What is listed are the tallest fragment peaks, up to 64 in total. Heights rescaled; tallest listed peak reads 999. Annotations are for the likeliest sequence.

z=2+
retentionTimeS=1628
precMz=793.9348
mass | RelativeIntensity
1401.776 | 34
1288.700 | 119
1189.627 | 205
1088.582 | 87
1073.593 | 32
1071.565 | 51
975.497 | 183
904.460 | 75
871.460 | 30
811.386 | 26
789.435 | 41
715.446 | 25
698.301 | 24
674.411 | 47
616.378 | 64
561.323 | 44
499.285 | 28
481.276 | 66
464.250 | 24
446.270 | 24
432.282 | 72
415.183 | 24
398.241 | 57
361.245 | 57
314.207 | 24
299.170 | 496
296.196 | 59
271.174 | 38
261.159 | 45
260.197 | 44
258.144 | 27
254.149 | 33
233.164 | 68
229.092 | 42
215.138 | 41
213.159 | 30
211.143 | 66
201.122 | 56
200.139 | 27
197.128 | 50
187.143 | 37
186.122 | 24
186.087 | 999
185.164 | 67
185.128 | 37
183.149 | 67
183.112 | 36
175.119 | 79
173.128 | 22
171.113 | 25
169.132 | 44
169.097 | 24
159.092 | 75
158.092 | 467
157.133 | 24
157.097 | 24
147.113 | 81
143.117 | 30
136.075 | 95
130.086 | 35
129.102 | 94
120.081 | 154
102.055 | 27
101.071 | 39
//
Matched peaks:
* 102.06 = E immonium
* 129.10 = y1-H2O
* 130.09 = y1-NH3
* 147.11 = y1
* 157.13 = internal AI-CO
* 158.09 = a2
* 173.13 = internal VT-CO
* 183.11 = internal VT-H2O
* 185.13 = internal AI
* 185.16 = internal IV-CO
* 186.09 = b2
* 187.14 = internal TL-CO
* 197.13 = internal TL-H2O
* 201.12 = internal VT
* 213.16 = internal IV
* 215.14 = internal TL
* 260.20 = y2
* 271.17 = a3
* 296.20 = internal IVT-H2O
* 299.17 = b3
* 314.21 = internal IVT
* 361.25 = y3
* 398.24 = b4
* 415.18 = internal LADD
* 432.28 = y4
* 481.28 = b5-H2O
* 499.29 = b5
* 561.32 = y5
* 674.41 = y6
* 789.44 = y7
* 904.46 = y8
* 975.50 = y9
* 1071.57 = y10-NH3
* 1088.58 = y10
* 1189.63 = y11
* 1288.70 = y12
* 1401.78 = y13
Likeliest peptide: (cam)-GAIVTLADDIEATLK, probability 0.70

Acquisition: The peptides result from digestion with trypsin. Measured on Q Exactive HF (HCD).